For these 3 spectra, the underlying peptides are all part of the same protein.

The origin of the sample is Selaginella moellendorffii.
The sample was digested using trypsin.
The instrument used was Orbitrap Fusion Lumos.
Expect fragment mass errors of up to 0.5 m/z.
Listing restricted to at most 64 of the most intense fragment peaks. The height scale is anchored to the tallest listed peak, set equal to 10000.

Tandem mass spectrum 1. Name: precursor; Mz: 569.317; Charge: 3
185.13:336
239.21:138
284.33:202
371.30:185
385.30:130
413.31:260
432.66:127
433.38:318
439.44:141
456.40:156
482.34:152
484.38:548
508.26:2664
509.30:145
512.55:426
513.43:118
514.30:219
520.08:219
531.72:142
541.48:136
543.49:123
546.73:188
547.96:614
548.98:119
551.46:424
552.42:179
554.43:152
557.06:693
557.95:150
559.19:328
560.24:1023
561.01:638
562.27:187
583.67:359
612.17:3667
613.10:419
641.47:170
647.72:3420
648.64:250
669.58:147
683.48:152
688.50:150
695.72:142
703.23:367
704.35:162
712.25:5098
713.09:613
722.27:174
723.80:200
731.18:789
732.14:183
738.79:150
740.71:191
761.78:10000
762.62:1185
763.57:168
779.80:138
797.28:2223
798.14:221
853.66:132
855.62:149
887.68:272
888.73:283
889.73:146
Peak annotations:
- 761.78: y16(2+)
- 712.25: y15(2+)
- 612.17: y13(2+) or b7
- 647.72: y14(2+)
- 508.26: y16(3+)
- 797.28: y17(2+)
- 731.18: b16(2+)
- 547.96: y11(2+)
- 484.38: b5
- 512.55: y10(2+)
- 583.67: y12(2+)
- 185.13: b2
- 413.31: b4
- 284.33: b3
Candidate peptides:
1. IAVEAGAAGIIVSNHGAR (prob. 0.99)

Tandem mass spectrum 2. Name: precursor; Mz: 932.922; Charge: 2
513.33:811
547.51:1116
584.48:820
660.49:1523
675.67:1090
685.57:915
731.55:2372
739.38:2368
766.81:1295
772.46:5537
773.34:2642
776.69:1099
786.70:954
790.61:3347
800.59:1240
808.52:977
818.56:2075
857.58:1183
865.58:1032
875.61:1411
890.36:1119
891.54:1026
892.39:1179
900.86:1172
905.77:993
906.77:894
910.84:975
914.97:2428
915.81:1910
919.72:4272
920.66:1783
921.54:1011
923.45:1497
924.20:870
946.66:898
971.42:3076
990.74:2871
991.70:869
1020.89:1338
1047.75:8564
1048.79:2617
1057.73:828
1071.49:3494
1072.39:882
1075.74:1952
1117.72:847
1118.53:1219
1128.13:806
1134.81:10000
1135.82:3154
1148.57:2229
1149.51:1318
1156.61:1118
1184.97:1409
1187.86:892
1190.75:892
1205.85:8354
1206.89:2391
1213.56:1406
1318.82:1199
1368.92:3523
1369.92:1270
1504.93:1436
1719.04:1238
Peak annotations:
- 1134.81: y10
- 1047.75: y9
- 1205.85: y11
- 919.72: y7
- 1368.92: y12
- 790.61: y6
- 1135.82: y10 13C
- 990.74: y8
- 1048.79: y9 13C
- 1206.89: y11 13C
- 731.55: b6
- 818.56: b7
- 1075.74: b10
- 920.66: y7 13C
- 660.49: b5
- 1504.93: b13
- 875.61: b8
- 766.81: y13(2+)
- 1369.92: y12 13C
- 800.59: b7-H2O
- 1719.04: b15
- 1318.82: b12
- 857.58: b8-H2O
- 547.51: y4
- 675.67: y5
- 946.66: b9
- 1190.75: b11
- 924.20: prec-H2O(2+)
- 991.70: y8 13C
- 1117.72: y10-NH3
- 1057.73: b10-H2O
Candidate peptides:
1. AFDYYASGAEDQWTLK (prob. 0.99)

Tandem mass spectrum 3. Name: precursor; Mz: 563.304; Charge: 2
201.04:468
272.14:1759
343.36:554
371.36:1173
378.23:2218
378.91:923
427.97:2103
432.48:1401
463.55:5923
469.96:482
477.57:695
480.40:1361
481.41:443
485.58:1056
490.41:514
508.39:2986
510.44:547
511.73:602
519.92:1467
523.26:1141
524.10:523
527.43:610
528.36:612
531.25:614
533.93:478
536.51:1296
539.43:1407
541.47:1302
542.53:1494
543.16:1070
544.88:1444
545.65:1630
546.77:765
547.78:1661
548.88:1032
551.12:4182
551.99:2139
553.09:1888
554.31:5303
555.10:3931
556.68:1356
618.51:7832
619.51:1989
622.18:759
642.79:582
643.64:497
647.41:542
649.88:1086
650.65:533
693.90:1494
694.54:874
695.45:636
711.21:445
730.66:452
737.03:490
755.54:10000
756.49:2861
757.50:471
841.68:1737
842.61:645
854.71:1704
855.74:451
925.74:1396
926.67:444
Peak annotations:
- 755.54: y7
- 618.51: y6
- 463.55: y9(2+)
- 554.31: prec-H2O(2+)
- 508.39: b5
- 756.49: y7 13C
- 427.97: y8(2+)
- 619.51: y6 13C
- 272.14: b3
- 854.71: y8
- 519.92: y10(2+)
- 432.48: y4
- 925.74: y9
- 371.36: b4
- 694.54: b7
- 343.36: a4
- 490.41: b5-H2O
- 855.74: y8 13C
- 926.67: y9 13C
Candidate peptides:
1. SLAVHGETGVR (prob. 0.99)

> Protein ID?
(S)-2-hydroxy-acid oxidase (SELMODRAFT_266585, D8QNN2).

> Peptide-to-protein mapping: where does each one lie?
AFDYYASGAEDQWTLK (25-40), IAVEAGAAGIIVSNHGAR (244-261), SLAVHGETGVR (318-328).

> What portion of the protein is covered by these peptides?
Coverage by residue: 45 of 371 (12%).